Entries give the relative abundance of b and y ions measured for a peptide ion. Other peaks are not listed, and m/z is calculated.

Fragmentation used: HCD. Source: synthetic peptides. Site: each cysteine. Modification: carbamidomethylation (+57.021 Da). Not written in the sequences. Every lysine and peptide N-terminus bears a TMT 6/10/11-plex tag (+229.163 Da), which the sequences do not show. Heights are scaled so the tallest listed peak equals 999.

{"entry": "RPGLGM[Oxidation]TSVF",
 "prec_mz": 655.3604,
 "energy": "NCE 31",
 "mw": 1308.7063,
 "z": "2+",
 "data": [[166.086,250,"y1"],[265.155,130,"y2"],[386.271,230,"b1"],[429.247,100,"b6^2"],[479.771,150,"b7^2"],[523.287,999,"b8^2"],[572.821,659,"b9^2"],[653.430,50,"b4"],[710.451,40,"b5"],[857.486,60,"b6"],[924.450,130,"y9"],[958.534,80,"b7"],[1045.566,150,"b8"]]}

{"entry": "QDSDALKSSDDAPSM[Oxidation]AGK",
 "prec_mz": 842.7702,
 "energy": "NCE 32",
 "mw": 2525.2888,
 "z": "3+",
 "data": [[358.229,60,"b1"],[376.276,30,"y1"],[418.231,60,"y6^2"],[433.297,70,"y2"],[473.256,150,"b2"],[504.334,60,"y3"],[560.288,10,"b3"],[608.851,100,"b7^2"],[651.370,10,"y4"],[652.367,50,"b8^2"],[675.315,180,"b4"],[695.883,40,"b9^2"],[738.402,20,"y5"],[746.352,20,"b5"],[753.396,400,"b10^2"],[810.909,999,"b11^2"],[834.437,30,"y12^2"],[835.455,120,"y6"],[846.428,330,"b12^2"],[859.436,30,"b6"],[906.492,150,"y7"],[926.498,100,"y14^2"],[938.470,30,"b14^2"],[1011.988,20,"b15^2"],[1021.519,50,"y8"],[1027.527,40,"y16^2"],[1047.507,10,"b16^2"],[1085.041,30,"y17^2"]]}

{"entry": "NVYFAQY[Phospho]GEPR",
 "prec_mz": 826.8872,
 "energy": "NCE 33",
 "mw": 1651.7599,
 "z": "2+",
 "data": [[175.119,120,"y1"],[272.172,999,"y2"],[344.213,350,"b1"],[401.214,20,"y3"],[443.282,320,"b2"],[458.236,40,"y4"],[606.345,210,"b3"],[701.265,30,"y5"],[753.413,140,"b4"],[824.450,100,"b5"],[829.324,20,"y6"],[900.361,80,"y7"],[952.509,70,"b6"],[1047.430,70,"y8"],[1195.539,20,"b7"],[1210.493,90,"y9"],[1252.560,20,"b8"],[1309.561,40,"y10"],[1381.603,100,"b9"],[1478.656,30,"b10"]]}

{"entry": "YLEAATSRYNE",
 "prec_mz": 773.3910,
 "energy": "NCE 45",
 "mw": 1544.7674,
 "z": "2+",
 "data": [[148.060,40,"y1"],[262.103,110,"y2"],[393.234,999,"b1"],[425.167,50,"y3"],[506.318,410,"b2"],[561.311,40,"b8^2"],[581.268,70,"y4"],[635.360,799,"b3"],[668.300,70,"y5"],[706.397,599,"b4"],[769.348,30,"y6"],[777.434,310,"b5"],[840.385,50,"y7"],[878.482,70,"b6"],[911.422,170,"y8"],[965.514,30,"b7"],[1040.464,40,"y9"],[1153.548,50,"y10"]]}

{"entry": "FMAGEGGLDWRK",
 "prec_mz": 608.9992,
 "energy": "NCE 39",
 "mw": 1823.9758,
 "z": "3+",
 "data": [[266.692,20,"y2^2"],[359.732,999,"y3^2"],[376.276,150,"y1"],[377.239,100,"b1"],[508.279,80,"b2"],[530.809,90,"y7^2"],[579.316,60,"b3"],[623.841,30,"y9^2"],[636.338,60,"b4"],[659.359,40,"y10^2"],[718.456,50,"y3"],[724.880,70,"y11^2"],[765.380,60,"b5"],[822.402,20,"b6"],[879.423,60,"b7"],[992.507,10,"b8"],[1060.610,10,"y7"],[1107.534,150,"b9"],[1246.674,10,"y9"]]}

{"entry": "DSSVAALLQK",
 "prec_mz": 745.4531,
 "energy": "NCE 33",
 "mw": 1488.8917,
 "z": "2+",
 "data": [[345.197,629,"b1"],[376.276,849,"y1"],[432.229,280,"b2"],[486.326,40,"y7^2"],[504.334,789,"y2"],[519.261,529,"b3"],[617.418,769,"y3"],[618.330,659,"b4"],[689.367,769,"b5"],[730.502,549,"y4"],[760.404,999,"b6"],[801.540,529,"y5"],[872.577,549,"y6"],[873.488,729,"b7"],[971.645,140,"y7"],[986.572,400,"b8"],[1058.677,160,"y8"],[1114.631,220,"b9"],[1145.709,240,"y9"]]}

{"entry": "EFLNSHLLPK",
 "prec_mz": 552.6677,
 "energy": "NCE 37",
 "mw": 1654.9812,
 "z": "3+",
 "data": [[237.168,20,"y2^2"],[359.213,30,"b1"],[376.276,210,"y1"],[418.781,10,"y5^2"],[473.328,999,"y2"],[479.253,340,"b6^2"],[506.281,80,"b2"],[535.795,90,"b7^2"],[586.413,230,"y3"],[592.337,20,"b8^2"],[619.365,90,"b3"],[699.497,100,"y4"],[733.408,200,"b4"],[820.440,480,"b5"],[957.499,40,"b6"],[1070.583,20,"b7"]]}

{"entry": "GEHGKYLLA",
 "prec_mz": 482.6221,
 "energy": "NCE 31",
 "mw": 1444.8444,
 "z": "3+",
 "data": [[203.139,285,"y2"],[277.150,571,"b3^2"],[305.661,285,"b4^2"],[416.234,285,"b2"],[484.290,785,"b5^2"],[553.293,143,"b3"],[565.822,999,"b6^2"],[622.364,999,"b7^2"],[893.566,71,"y6"]]}

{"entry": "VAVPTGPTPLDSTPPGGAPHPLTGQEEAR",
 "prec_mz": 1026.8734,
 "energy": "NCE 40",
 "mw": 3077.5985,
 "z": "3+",
 "data": [[175.119,140,"y1"],[246.156,160,"y2"],[329.239,330,"b1"],[375.199,40,"y3"],[400.276,939,"b2"],[499.344,999,"b3"],[504.241,20,"y4"],[569.286,30,"y10^2"],[596.397,20,"b4"],[632.300,20,"y5"],[689.321,80,"y6"],[697.445,150,"b5"],[754.466,200,"b6"],[758.879,50,"y15^2"],[790.369,90,"y7"],[807.405,30,"y16^2"],[851.519,10,"b7"],[903.453,60,"y8"],[952.567,150,"b8"],[1000.506,629,"y9"],[1137.565,50,"y10"],[1234.617,190,"y11"],[1277.730,20,"b11"],[1305.655,30,"y12"],[1362.676,30,"y13"],[1419.698,60,"y14"],[1516.750,120,"y15"],[1613.803,120,"y16"],[1801.883,10,"y18"]]}

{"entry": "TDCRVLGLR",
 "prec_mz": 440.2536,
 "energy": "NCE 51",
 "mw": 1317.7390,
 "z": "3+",
 "data": [[175.119,999,"y1"],[288.203,50,"y2"],[331.218,270,"b1"],[345.224,270,"y3"],[381.692,170,"b4^2"],[431.226,10,"b5^2"],[437.258,30,"y7^2"],[446.245,749,"b2"],[458.309,330,"y4"],[516.279,10,"b7^2"],[557.377,220,"y5"],[606.275,90,"b3"]]}